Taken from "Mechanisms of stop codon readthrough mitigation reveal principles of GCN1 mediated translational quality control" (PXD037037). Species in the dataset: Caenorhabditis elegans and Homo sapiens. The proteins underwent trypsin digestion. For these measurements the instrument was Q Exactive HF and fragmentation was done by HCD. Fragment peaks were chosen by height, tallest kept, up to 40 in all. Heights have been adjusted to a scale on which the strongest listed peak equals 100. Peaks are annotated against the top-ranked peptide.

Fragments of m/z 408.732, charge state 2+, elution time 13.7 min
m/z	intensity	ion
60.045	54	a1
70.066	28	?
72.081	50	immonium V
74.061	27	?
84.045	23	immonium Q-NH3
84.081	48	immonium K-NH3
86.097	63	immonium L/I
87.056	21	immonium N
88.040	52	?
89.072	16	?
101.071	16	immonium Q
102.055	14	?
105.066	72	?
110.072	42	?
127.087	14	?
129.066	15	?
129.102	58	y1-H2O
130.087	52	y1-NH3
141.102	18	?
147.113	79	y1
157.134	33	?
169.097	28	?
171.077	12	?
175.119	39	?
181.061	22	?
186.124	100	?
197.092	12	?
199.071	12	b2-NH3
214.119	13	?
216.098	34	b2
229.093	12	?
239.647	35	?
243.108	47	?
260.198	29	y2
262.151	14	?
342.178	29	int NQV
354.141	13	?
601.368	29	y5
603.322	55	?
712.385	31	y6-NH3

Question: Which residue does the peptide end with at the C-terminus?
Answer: That is lysine (K).

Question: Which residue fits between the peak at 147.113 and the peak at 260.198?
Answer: The spacing of 113.085 matches leucine or isoleucine (L/I), whose residue mass is 113.084.

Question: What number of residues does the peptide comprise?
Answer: It has 7 residues.

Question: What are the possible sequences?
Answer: SQNQVLK (confidence 0.95)

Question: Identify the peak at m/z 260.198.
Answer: The signal at m/z 260.198 corresponds to y2, namely the last 2 residues (LK), charge 1+.

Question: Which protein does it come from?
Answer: DUF148 domain-containing protein (CELE_Y47G6A.15, Q65XX4, Caenorhabditis elegans), residues 105 to 111.

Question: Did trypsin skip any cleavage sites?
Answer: No.

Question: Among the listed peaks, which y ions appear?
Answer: y1, y2 and y5.